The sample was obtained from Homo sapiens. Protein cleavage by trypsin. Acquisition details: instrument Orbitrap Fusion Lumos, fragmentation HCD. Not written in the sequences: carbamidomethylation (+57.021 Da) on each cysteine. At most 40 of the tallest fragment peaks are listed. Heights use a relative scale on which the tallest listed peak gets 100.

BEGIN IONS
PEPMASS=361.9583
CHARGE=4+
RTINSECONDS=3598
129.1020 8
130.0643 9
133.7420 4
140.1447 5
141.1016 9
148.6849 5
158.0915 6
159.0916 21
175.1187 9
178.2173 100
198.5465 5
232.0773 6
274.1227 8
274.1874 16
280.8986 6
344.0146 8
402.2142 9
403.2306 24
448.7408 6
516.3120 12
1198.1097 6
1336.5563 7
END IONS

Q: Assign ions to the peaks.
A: 175.1187 y1; 274.1874 y2; 403.2306 y3; 516.3120 y4; 402.2142 b3; 158.0915 y1-NH3; 159.0916 Imm-W

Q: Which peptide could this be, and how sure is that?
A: KCLVK(gg)WLEVR
How sure: very likely, 95%